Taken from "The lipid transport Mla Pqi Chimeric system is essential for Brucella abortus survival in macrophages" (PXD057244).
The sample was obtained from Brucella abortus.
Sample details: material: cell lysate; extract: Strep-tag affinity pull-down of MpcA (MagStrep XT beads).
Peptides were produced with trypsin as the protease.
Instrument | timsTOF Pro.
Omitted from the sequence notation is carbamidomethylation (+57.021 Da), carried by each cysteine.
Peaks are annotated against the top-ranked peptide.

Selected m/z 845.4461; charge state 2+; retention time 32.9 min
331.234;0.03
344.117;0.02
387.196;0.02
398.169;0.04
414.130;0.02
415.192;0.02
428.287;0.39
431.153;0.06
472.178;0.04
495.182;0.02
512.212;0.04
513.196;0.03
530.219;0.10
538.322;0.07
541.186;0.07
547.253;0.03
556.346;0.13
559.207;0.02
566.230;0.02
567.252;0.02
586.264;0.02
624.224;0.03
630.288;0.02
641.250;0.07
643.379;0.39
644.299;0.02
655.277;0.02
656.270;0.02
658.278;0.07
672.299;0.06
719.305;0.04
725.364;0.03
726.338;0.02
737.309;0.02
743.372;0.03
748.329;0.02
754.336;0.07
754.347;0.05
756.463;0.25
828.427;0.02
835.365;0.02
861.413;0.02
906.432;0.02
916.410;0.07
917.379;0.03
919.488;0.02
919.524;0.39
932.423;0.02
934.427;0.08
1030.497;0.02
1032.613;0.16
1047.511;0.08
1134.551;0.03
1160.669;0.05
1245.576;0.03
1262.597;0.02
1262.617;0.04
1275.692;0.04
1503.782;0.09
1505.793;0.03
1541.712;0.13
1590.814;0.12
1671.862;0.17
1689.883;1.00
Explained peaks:
  331.234 y3
  387.196 a5
  398.169 b5-NH3
  415.192 b5
  428.287 y4
  512.212 b6-H2O
  513.196 b6-NH3
  530.219 b6
  556.346 y5
  630.288 a7
  641.250 b7-NH3
  643.379 y6
  658.278 b7
  754.336 b8-NH3
  756.463 y7
  906.432 a9
  916.410 b9-H2O
  919.524 y8
  934.427 b9
  1032.613 y9
  1047.511 b10
  1134.551 b11
  1160.669 y10
  1245.576 b12-NH3
  1262.597 b12
  1275.692 y11
  1503.782 y14
  1590.814 y15
  1689.883 parent
Proposed sequence: VSGGNDQLYLSQPLAK
Match confidence: almost certain
Formula: C74H120N20O25 | Precursor error: +2.5 ppm | Intensity explained: 75% | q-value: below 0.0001 | Protein: Chaperone protein ClpB (clpB, Q57B27) | Observed mass: 1688.878 Da